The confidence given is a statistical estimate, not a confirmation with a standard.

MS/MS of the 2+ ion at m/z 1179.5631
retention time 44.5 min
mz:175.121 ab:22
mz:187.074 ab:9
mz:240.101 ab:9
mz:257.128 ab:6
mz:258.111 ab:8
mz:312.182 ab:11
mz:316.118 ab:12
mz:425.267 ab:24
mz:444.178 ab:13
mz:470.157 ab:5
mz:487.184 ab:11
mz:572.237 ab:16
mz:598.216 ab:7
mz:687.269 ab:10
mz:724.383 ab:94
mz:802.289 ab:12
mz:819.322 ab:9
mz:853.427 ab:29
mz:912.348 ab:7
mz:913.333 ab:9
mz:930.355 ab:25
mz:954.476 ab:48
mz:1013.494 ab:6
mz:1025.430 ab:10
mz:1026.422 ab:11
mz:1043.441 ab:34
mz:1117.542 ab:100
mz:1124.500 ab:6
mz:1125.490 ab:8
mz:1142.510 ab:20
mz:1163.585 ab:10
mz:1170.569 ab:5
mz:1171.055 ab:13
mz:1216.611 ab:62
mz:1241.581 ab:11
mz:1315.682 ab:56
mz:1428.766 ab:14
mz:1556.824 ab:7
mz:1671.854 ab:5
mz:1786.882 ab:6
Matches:
1. DAEQQDDQIVVYTEPSDLHR - very strong, 99%
Elemental formula: C99H152N28O39; Precursor mass error: +14.6 ppm; Bond coverage: 16 of 19; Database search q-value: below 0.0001; Order not shown by the fragments: D1-A2, P15-D17
Fragment annotation: y1 (175.121), b2 (187.074), int EQ-H2O (240.101), int QQ (257.128), int EQ (258.111), y2 (312.182), b3 (316.118), y3 (425.267), b4 (444.178), int QQDD (487.184), b5 (572.237), b6 (687.269), y6 (724.383), b7 (802.289), y7 (853.427), b8-H2O (912.348), b8-NH3 (913.333), b8 (930.355), y8 (954.476), y17-NH3++ (1013.494), b9-H2O (1025.430), b9-NH3 (1026.422), b9 (1043.441), y9 (1117.542), b10-H2O (1124.500), b10-NH3 (1125.490), b10 (1142.510), parent-NH3++ (1171.055), y10 (1216.611), b11 (1241.581), y11 (1315.682), y12 (1428.766), y13 (1556.824), y14 (1671.854), y15 (1786.882)

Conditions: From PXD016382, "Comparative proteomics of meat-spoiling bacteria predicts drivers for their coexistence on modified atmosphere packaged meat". The sample: material: bacterial cells; medium: meat simulation medium; time: exponential growth phase. Peptides were generated by digestion with trypsin. Acquisition: HCD on Q Exactive HF-X.